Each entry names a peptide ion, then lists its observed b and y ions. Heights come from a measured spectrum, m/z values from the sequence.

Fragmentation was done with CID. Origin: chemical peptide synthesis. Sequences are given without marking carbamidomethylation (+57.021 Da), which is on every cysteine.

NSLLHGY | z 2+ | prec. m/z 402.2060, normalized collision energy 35
202.082 (I=40) b2, 239.103 (I=4) y2, 315.166 (I=44) b3, 345.184 (I=8) y6++, 376.162 (I=20) y3, 489.246 (I=100) y4, 602.330 (I=88) y5, 689.362 (I=12) y6

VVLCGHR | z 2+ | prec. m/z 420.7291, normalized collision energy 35
175.119 (I=5) y1, 199.144 (I=30) b2, 312.228 (I=11) b3, 321.661 (I=56) y5++, 369.199 (I=25) y3, 371.195 (I=14) y6++, 472.259 (I=5) b4, 529.230 (I=44) y4, 642.314 (I=100) y5, 666.339 (I=5) b6
741.382 (I=2) y6

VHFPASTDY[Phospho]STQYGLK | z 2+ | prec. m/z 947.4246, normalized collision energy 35
317.218 (I=2) y3, 384.203 (I=55) b3, 480.282 (I=6) y4, 481.256 (I=1) b4, 552.293 (I=11) b5, 593.234 (I=1) b10++, 608.340 (I=2) y5, 639.325 (I=3) b6, 671.782 (I=1) y11++, 707.300 (I=1) y12++
709.388 (I=4) y6, 740.373 (I=3) b7, 755.827 (I=5) y13++, 789.319 (I=2) b13++, 796.420 (I=4) y7, 817.830 (I=4) b14++, 829.361 (I=95) y14++, 855.400 (I=13) b8, 874.372 (I=5) b15++, 897.890 (I=21) y15++
1039.450 (I=18) y8, 1098.429 (I=2) b9, 1154.477 (I=7) y9, 1185.461 (I=2) b10, 1255.524 (I=9) y10, 1286.509 (I=1) b11, 1342.556 (I=18) y11, 1413.593 (I=9) y12, 1414.568 (I=8) b12, 1510.646 (I=100) y13
1577.631 (I=4) b13, 1634.652 (I=1) b14, 1657.715 (I=21) y14, 1747.736 (I=2) b15

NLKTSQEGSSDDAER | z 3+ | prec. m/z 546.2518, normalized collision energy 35
175.119 (I=13) y1, 272.658 (I=7) b5++, 303.130 (I=6) y5++, 304.162 (I=15) y2, 336.687 (I=15) b6++, 346.646 (I=17) y6++, 356.229 (I=35) b3, 375.199 (I=31) y3, 390.162 (I=33) y7++, 401.209 (I=80) b7++
418.673 (I=43) y8++, 429.719 (I=67) b8++, 457.277 (I=9) b4, 473.235 (I=80) b9++, 483.194 (I=43) y9++, 490.226 (I=63) y4, 516.751 (I=91) b10++, 574.265 (I=35) b11++, 590.739 (I=7) y11++, 605.253 (I=100) y5
631.778 (I=54) b12++, 641.263 (I=35) y12++, 667.297 (I=15) b13++, 672.367 (I=54) b6, 692.285 (I=94) y6, 705.311 (I=6) y13++, 731.818 (I=22) b14++, 761.853 (I=19) y14++, 779.317 (I=41) y7, 801.410 (I=50) b7
836.338 (I=43) y8, 858.432 (I=17) b8, 945.464 (I=7) b9, 965.381 (I=6) y9

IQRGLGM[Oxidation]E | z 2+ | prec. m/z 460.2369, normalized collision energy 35
148.060 (I=9) y1, 228.140 (I=2) b4++, 242.150 (I=26) b2, 284.682 (I=2) b5++, 295.096 (I=18) y2, 313.193 (I=2) b6++, 352.117 (I=46) y3, 386.710 (I=100) b7++, 398.251 (I=31) b3, 403.695 (I=17) y7++
455.272 (I=12) b4, 522.223 (I=24) y5, 568.357 (I=82) b5, 625.378 (I=27) b6, 678.324 (I=81) y6, 772.413 (I=25) b7, 806.383 (I=16) y7

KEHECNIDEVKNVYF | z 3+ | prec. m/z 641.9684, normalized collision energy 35
329.150 (I=6) y2, 399.664 (I=2) b6++, 456.206 (I=8) b7++, 513.719 (I=9) b8++, 524.246 (I=1) b4, 578.240 (I=29) b9++, 627.775 (I=7) b10++, 670.356 (I=3) y5, 691.822 (I=3) b11++, 748.844 (I=2) b12++
769.424 (I=3) y6, 798.320 (I=51) b6, 879.909 (I=100) b14++, 898.467 (I=4) y7, 911.404 (I=1) b7, 1013.494 (I=6) y8, 1254.542 (I=2) b10

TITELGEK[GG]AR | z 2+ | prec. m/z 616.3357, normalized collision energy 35
175.119 (I=1) y1, 215.139 (I=8) b2, 246.156 (I=7) y2, 316.187 (I=5) b3, 394.225 (I=9) y6++, 445.229 (I=11) b4, 458.746 (I=1) y7++, 488.294 (I=18) y3, 509.270 (I=85) y8++, 558.313 (I=11) b5
565.812 (I=2) y9++, 674.358 (I=100) y5, 744.377 (I=3) b7, 787.442 (I=36) y6, 916.485 (I=13) y7, 986.515 (I=7) b8, 1017.532 (I=42) y8, 1057.552 (I=8) b9

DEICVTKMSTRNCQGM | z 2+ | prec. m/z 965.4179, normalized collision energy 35
358.161 (I=9) b3, 477.200 (I=3) y8++, 489.225 (I=2) b8++, 495.169 (I=3) y4, 518.192 (I=14) b4, 532.741 (I=4) b9++, 542.720 (I=3) y9++, 583.265 (I=2) b10++, 606.768 (I=8) y10++, 609.212 (I=6) y5
617.260 (I=11) b5, 657.292 (I=6) y11++, 661.316 (I=2) b11++, 706.826 (I=4) y12++, 718.308 (I=20) b6, 765.313 (I=19) y6, 786.841 (I=31) y13++, 798.352 (I=20) b13++, 843.383 (I=59) y14++, 846.403 (I=8) b7
862.382 (I=23) b14++, 866.361 (I=25) y7, 890.892 (I=79) b15++, 907.904 (I=100) y15++, 953.393 (I=53) y8, 977.443 (I=12) b8, 1064.475 (I=30) b9, 1084.433 (I=91) y9, 1165.523 (I=14) b10, 1212.528 (I=45) y10
1313.576 (I=83) y11, 1321.624 (I=15) b11, 1412.644 (I=15) y12, 1435.667 (I=6) b12, 1572.675 (I=10) y13, 1595.698 (I=2) b13

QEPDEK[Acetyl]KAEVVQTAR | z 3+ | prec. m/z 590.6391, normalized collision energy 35
246.156 (I=2) y2, 258.108 (I=8) b2, 287.669 (I=3) y5++, 337.203 (I=3) y6++, 347.204 (I=8) y3, 437.243 (I=2) y8++, 470.188 (I=4) b4, 475.262 (I=28) y4, 501.291 (I=8) y9++, 549.259 (I=2) b9++
574.331 (I=25) y5, 586.343 (I=6) y10++, 598.793 (I=1) b10++, 599.231 (I=2) b5, 648.328 (I=2) b11++, 650.865 (I=9) y11++, 673.399 (I=14) y6, 708.378 (I=3) y12++, 756.904 (I=100) y13++, 762.881 (I=1) b13++
769.336 (I=3) b6, 802.442 (I=6) y7, 821.426 (I=1) y14++, 873.479 (I=8) y8

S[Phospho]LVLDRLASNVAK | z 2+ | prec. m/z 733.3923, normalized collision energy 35
218.150 (I=3) y2, 281.090 (I=1) b2, 295.169 (I=1) y6++, 317.218 (I=7) y3, 351.711 (I=3) y7++, 380.158 (I=11) b3, 382.689 (I=3) b6++, 429.761 (I=21) y8++, 431.261 (I=6) y4, 439.231 (I=5) b7++
474.749 (I=1) b8++, 487.275 (I=6) y9++, 493.242 (I=3) b4, 518.293 (I=16) y5, 543.817 (I=31) y10++, 589.330 (I=17) y6, 593.351 (I=33) y11++, 608.269 (I=6) b5, 624.821 (I=11) b11++, 649.893 (I=100) y12++
660.340 (I=19) b12++, 702.414 (I=34) y7, 764.370 (I=2) b6, 858.516 (I=30) y8, 877.454 (I=11) b7, 948.491 (I=10) b8, 973.543 (I=7) y9, 1035.523 (I=5) b9, 1086.627 (I=5) y10, 1149.566 (I=4) b10
1248.635 (I=10) b11, 1319.672 (I=16) b12

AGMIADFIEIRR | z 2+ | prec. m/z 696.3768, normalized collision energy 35
260.106 (I=5) b3, 331.220 (I=3) y2, 373.190 (I=4) b4, 417.253 (I=100) y6++, 444.304 (I=17) y3, 474.767 (I=6) y7++, 510.285 (I=4) y8++, 559.254 (I=8) b6, 566.827 (I=6) y9++, 573.347 (I=6) y4
632.348 (I=4) y10++, 660.858 (I=6) y11++, 686.431 (I=2) y5, 706.323 (I=2) b7, 819.407 (I=3) b8, 833.499 (I=40) y6, 948.526 (I=9) y7, 1019.563 (I=5) y8, 1217.635 (I=19) b11

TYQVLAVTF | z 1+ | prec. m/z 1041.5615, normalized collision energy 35
393.177 (I=2) b3, 492.245 (I=3) b4, 605.329 (I=7) b5, 649.392 (I=2) y6, 676.366 (I=32) b6, 775.435 (I=100) b7, 777.451 (I=8) y7, 876.483 (I=63) b8